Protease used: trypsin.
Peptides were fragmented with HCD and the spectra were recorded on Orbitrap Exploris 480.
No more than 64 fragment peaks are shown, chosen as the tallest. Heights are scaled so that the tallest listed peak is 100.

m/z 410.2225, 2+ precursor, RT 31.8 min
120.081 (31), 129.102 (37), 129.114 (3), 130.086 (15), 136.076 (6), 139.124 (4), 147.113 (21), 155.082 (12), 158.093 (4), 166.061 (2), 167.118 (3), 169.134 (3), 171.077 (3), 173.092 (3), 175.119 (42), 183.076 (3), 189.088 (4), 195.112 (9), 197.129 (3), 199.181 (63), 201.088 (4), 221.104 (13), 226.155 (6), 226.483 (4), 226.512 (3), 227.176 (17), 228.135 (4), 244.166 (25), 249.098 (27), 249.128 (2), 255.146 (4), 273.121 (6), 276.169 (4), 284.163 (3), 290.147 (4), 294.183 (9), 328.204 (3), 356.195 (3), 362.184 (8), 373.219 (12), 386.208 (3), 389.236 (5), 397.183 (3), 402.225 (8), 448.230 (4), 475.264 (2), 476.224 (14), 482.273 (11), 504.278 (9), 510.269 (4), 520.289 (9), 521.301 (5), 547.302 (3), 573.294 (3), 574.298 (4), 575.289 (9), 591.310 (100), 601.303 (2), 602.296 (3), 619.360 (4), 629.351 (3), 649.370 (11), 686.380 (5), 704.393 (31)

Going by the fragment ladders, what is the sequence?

Given a precursor m/z of 410.2225 and a charge of 2+, the neutral mass equals 818.430 Da.

For the y series, read from the C-terminus and start from water plus a proton (19.018):
y1 175.119: +156.101 = R
y2 276.169: +101.050 = T
y3 373.219: +97.050 = P
y4 520.289: +147.070 = F
y5 619.360: +99.071 = V
Last y ion to whole peptide (MH+): 200.08 = maybe A + E; order not shown

Result: (200.08 Da)VFPTR, incomplete where a mass is shown.

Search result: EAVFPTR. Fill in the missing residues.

EA accounts for the 200.08 gap (calc. 200.080).
Whole peptide: calculated 818.429 Da, measured 818.430.

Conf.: 95%
Identified fragments: 120.081 [F immonium]; 129.114 [R immonium]; 158.093 [y1-NH3]; 173.092 [a2]; 175.119 [y1]; 183.076 [b2-H2O]; 201.088 [b2]; 276.169 [y2]; 356.195 [y3-NH3]; 373.219 [y3]; 520.289 [y4]; 619.360 [y5]